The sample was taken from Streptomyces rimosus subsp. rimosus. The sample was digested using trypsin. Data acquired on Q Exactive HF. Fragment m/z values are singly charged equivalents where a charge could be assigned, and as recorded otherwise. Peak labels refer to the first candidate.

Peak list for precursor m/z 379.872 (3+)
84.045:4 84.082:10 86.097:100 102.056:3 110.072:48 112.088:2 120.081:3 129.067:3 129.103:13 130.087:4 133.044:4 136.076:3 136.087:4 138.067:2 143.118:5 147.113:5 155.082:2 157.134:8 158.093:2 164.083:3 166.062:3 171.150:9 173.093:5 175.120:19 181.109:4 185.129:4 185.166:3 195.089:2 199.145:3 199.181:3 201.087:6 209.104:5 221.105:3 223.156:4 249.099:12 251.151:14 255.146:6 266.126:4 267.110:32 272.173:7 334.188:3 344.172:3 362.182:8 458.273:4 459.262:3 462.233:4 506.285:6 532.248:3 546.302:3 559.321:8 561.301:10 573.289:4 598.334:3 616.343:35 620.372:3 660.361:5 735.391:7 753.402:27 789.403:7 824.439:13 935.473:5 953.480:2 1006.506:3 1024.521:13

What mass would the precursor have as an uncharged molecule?
That works out to 1136.594 Da: (m/z − 1.00728) × 3.

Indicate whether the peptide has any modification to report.
No.

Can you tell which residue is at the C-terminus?
Arginine (R).

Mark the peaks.
y1 +R 175.12, y2 +P 272.17, y4 +SV 458.27, y5 +T 559.32, y6 +G 616.34, y7 +H 753.40, y8 +A 824.44, y9 +E 953.48, y10 +A 1024.52, b2 +IA 185.13, y1-NH3 158.09, y2-NH3 255.15, y6-H2O 598.33, y7-H2O 735.39, y9-H2O 935.47, y10-H2O 1006.51, a2 157.13, int. AE-CO 173.09, int. AH-CO 181.11, int. HG 195.09, int. AE 201.09, int. AH 209.10, int. AHG 266.13, imm E-H2O 84.05, imm L/I 86.10, imm E 102.06, imm H 110.07, imm R-NH3 112.09

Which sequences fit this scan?
IAEAHGTSVPR
Chance of being right: 99%
Runners-up: n/a

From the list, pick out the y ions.
y1, y2, y4, y5, y6, y7, y8, y9 and y10.

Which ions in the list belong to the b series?
b2.

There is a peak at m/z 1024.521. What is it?
m/z 1024.521 = y10; the last 10 residues (AEAHGTSVPR), charge 1+.

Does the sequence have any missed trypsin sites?
No, none.